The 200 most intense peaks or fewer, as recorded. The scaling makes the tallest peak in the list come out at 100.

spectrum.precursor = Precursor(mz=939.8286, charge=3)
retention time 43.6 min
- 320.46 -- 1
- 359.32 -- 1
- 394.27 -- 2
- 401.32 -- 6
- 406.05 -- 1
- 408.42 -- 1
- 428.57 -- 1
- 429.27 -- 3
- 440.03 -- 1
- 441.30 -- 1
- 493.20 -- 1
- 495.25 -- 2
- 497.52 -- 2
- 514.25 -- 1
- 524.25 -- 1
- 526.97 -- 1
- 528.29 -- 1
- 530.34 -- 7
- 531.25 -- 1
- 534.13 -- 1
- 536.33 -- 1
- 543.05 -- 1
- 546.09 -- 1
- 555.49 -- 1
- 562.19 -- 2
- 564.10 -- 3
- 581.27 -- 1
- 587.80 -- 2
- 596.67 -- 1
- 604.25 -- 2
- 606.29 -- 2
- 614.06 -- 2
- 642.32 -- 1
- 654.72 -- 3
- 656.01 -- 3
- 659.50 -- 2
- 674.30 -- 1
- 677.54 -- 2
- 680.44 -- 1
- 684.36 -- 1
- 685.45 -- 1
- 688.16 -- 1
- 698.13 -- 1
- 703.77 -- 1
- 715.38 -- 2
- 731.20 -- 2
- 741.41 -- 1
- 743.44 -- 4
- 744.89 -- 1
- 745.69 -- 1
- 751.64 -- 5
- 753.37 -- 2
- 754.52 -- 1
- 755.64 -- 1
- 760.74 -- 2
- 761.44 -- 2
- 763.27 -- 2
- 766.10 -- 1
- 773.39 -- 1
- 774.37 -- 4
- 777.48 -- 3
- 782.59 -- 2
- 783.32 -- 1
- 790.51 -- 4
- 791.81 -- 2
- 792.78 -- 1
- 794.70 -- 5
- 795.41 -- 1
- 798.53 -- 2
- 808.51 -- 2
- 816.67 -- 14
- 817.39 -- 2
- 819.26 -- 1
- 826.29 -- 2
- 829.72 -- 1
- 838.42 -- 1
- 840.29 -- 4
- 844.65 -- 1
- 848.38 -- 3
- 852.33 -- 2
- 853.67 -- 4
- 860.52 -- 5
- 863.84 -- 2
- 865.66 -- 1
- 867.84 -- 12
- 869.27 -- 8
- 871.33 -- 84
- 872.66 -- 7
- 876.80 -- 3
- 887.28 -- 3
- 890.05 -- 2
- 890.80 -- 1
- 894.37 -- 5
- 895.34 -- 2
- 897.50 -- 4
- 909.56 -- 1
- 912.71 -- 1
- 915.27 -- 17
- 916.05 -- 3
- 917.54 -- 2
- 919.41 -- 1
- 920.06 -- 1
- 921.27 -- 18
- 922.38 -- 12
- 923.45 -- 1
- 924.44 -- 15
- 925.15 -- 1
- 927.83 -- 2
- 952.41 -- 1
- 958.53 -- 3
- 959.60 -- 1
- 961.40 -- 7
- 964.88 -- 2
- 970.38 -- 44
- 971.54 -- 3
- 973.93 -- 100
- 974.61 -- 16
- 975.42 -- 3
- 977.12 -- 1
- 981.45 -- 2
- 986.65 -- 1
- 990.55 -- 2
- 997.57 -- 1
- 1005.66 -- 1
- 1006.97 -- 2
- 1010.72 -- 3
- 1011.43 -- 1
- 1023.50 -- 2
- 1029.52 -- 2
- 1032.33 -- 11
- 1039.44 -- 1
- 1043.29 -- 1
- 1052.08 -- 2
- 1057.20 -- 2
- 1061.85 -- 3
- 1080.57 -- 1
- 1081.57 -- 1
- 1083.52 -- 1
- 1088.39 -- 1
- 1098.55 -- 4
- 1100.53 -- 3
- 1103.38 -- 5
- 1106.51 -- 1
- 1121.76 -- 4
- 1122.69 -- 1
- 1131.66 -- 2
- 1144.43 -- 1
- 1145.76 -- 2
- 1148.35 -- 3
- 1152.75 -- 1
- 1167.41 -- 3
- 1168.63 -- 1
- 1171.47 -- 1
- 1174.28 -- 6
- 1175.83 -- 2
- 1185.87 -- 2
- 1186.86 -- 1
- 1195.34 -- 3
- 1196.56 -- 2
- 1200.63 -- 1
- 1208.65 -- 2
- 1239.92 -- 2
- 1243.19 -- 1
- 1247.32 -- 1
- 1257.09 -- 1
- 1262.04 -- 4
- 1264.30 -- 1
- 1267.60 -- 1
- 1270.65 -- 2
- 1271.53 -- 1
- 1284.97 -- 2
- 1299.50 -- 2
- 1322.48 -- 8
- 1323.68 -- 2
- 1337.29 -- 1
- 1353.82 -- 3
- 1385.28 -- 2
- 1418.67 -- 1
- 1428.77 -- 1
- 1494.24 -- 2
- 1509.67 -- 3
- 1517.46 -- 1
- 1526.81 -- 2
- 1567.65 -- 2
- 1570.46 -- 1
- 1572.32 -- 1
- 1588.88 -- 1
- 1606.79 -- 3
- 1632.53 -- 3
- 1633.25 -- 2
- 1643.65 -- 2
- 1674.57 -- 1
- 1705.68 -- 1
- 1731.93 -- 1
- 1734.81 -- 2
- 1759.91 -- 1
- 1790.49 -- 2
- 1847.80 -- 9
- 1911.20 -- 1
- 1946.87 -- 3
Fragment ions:
530.34,y4
774.37,y6
871.33,y7
970.38,y8
1098.55,y9
1643.65,y14
1239.92,y25++
961.40,b11
1032.33,b12
1103.38,b13
587.80,b14++
1632.53,b18
816.67,b18++
860.52,b19++
1847.80,b20
924.44,b20++
1946.87,b21
973.93,b21++
1167.41,y10-H2O
915.27,b20-H2O++
531.25,y4 iso1
971.54,y8 iso1
Candidate: [Acetyl]-AKPPAVAAAAAAAASEELSQVPDEELLR (confidence 99%)
Mods: acetylation on the N-terminus
Molecular formula: C122H201N33O43
Error: +3.0 ppm
Intensity explained: 47%
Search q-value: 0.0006
Order taken from the database: A1-P3, P4-A11, S15-L18, D23-E24, E25-R28

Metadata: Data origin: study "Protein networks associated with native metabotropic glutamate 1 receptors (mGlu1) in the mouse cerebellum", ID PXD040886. The sample is from Mus musculus. Cleavage enzyme: trypsin. The fragmentation method was CID, and the measurements were made on LTQ Orbitrap. Fragment m/z values are accurate only to about 0.5.